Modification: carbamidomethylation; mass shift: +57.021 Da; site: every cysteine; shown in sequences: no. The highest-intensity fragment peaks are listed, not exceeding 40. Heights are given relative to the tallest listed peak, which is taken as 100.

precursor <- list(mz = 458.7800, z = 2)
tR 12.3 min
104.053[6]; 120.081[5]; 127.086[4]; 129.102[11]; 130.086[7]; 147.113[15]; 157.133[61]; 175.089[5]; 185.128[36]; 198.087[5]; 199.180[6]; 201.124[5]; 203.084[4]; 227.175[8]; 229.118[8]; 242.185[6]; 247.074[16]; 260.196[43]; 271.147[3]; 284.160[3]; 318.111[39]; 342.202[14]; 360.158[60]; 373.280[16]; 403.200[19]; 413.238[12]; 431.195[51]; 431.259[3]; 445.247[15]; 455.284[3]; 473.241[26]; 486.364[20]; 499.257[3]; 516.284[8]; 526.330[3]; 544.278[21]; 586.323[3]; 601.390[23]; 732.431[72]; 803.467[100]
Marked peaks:
147.113  y1 +K
260.196  y2 +L
373.280  y3 +I
486.364  y4 +L
601.390  y5 +D
732.431  y6 +M
803.467  y7 +A
185.128  b2 +IA
431.195  b4 +MD
544.278  b5 +L
129.102  y1-H2O
130.086  y1-NH3
242.185  y2-H2O
157.133  a2
403.200  a4
516.284  a5
175.089  int. AM-CO
199.180  int. LI-CO
201.124  int. DL-CO
203.084  int. AM
227.175  int. LI
229.118  int. DL
247.074  int. MD
318.111  int. AMD
342.202  int. DLI
360.158  int. MDL
455.284  int. DLIL
473.241  int. MDLI
104.053  immonium M
Sequences that fit: {"IAMDLILK": 0.99}
Matched intensity: 92%
Bonds covered: 7 of 7
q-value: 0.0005
Precursor neutral mass: 915.545 Da
Residues whose order the peaks leave open: none

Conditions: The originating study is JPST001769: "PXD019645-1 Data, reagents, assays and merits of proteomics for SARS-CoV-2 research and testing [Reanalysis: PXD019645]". The enzyme used for digestion was trypsin. Data were collected on Orbitrap Fusion Lumos.